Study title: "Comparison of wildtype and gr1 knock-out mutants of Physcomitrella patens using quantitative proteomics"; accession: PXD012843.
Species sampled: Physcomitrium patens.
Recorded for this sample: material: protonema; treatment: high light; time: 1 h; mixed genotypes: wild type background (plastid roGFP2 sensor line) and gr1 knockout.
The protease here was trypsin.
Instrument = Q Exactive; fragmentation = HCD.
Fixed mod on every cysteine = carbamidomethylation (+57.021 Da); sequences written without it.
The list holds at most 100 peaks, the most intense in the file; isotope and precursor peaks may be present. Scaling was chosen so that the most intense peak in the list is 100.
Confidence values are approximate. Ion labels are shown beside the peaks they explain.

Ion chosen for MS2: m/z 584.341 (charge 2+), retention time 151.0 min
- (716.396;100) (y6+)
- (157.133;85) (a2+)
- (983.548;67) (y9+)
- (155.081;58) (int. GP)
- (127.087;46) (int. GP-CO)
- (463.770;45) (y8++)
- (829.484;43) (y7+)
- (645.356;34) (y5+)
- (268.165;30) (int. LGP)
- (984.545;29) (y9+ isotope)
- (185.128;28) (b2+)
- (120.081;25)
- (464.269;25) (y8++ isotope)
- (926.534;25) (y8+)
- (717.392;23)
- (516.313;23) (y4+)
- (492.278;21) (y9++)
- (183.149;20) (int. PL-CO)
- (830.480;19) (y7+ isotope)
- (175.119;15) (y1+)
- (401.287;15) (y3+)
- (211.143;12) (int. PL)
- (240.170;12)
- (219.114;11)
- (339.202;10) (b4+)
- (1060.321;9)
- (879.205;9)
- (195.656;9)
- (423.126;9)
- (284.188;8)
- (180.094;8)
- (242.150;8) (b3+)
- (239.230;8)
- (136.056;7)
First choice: ALGPLAEDLLR
Estimated probability: 99%
Elemental formula: C52H90N14O16
Matched intensity: 85%
Backbone bonds with an ion: 8 of 10
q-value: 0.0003
Species: Physcomitrium patens
Measured neutral mass: 1166.667 Da